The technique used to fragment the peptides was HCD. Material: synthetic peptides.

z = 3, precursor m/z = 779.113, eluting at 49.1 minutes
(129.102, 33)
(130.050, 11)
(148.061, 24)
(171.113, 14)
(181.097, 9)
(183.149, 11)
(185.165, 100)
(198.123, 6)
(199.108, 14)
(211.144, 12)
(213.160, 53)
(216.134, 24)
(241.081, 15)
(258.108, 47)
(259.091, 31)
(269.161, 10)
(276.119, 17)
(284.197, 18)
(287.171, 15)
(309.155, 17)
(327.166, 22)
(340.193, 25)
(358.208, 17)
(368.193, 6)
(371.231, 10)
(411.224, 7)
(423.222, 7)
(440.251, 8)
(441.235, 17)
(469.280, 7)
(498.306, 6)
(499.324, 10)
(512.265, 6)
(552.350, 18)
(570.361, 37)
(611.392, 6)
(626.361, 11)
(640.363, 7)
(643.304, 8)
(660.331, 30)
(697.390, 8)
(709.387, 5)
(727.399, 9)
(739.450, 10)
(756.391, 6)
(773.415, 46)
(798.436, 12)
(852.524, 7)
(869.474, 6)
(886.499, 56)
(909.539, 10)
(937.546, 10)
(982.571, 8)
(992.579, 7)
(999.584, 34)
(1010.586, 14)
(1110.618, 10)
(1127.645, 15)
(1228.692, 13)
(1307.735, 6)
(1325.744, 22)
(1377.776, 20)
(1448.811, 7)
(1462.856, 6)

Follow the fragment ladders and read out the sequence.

The precursor sits at m/z 779.113 with charge 3+, so the neutral mass is 2334.317 Da.

The y ladder begins at 19.018 (water plus a proton) and is read from the C-terminus:
y1 148.061: +129.043 = E
y2 276.119: +128.058 = Q
y? 660.331: +384.212 = residues not identified by this step
y? 773.415: +113.084 = L/I
y? 886.499: +113.084 = L/I
y? 999.584: +113.085 = L/I
y? 1127.645: +128.061 = Q
y? 1228.692: +101.047 = T
y? 1325.744: +97.052 = P
Beyond the last y ion, up to the whole peptide (MH+): 1009.58 = residues not identified by this step

The b ions, taken from the N-terminus, build up from a proton (1.007):
b2 213.160: +212.153 = a gap, perhaps L/I + V
b3 284.197: +71.037 = A
b4 371.231: +87.034 = S
b5 499.324: +128.093 = K
b6 570.361: +71.037 = A
b? 909.539: +339.178 = residues not identified by this step
b? 1010.586: +101.047 = T

So far the sequence reads [gap 212.153]ASKA[gap 339.178]TPTQLLL[gap 384.212]QE, with masses in place of the unread parts. Each L may be isoleucine.

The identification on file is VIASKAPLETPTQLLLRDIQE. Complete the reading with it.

VI weighs 212.152, for the gap of 212.153.
PLE weighs 339.179, for the gap of 339.178.
RDI weighs 384.212, for the gap of 384.212.
Whole peptide: calculated 2334.316 Da, measured 2334.317.

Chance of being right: 0.99
Explained peaks: 185.165: a2 | 886.499: y7 | 213.160: b2 | 258.108: y2-H2O | 773.415: y6 | 570.361: b6 | 999.584: y8 | 259.091: y2-NH3 | 660.331: y5 | 216.134: int. SK | 148.061: y1 | 1325.744: y11 | 327.166: int. PTQ | 284.197: b3 | 552.350: b6-H2O | 358.208: int. ASKA | 276.119: y2 | 441.235: int. PLET | 309.155: int. PTQ-H2O | 1127.645: y9 | 287.171: int. ASK | 199.108: int. TP | 171.113: int. TP-CO | 1010.586: b10 | 1228.692: y10 | 211.144: int. PL | 183.149: int. PL-CO | 130.050: y1-H2O | 1110.618: y9-NH3 | 909.539: b9 | 371.231: b4 | 269.161: int. ASK-H2O | 499.324: b5 | 181.097: int. TP-H2O | 643.304: y5-NH3 | 440.251: int. PTQL | 992.579: b10-H2O | 411.224: int. APLE | 756.391: y6-NH3 | 869.474: y7-NH3 | 198.123: int. SK-H2O | 1307.735: y11-H2O | 498.306: int. LLRD